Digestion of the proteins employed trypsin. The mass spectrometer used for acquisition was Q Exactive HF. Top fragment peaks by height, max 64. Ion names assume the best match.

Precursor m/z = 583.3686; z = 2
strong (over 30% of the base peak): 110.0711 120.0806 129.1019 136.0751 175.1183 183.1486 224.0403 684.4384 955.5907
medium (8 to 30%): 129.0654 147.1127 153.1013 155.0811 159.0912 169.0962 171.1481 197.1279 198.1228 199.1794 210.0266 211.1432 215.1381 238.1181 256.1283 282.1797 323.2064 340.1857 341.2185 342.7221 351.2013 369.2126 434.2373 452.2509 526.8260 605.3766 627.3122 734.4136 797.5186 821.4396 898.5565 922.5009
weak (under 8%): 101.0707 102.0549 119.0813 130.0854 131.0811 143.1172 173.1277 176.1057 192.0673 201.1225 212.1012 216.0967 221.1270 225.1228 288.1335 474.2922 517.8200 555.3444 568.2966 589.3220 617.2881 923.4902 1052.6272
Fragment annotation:
175.1183  y1+ +R
684.4384  y6+
342.7221  y6++
797.5186  y7+ +L
955.5907  y9+ +GT
526.8260  y10++ +P
211.1432  b2+ +LP
369.2126  b4+ +GT
517.8200  y10-H2O++
351.2013  b4-H2O+
183.1486  a2+
341.2185  a4+
238.1181  int PGT-H2O
256.1283  int PGT
Rank 1: LPGTLPITVVR, probability 99%
PTMs: none
Formula: C54H96N14O14
Monoisotopic mass: 1164.7230 Da
Precursor mass error: -0.3 ppm
Intensity explained: 37%
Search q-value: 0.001
Neutral mass: 1164.723 Da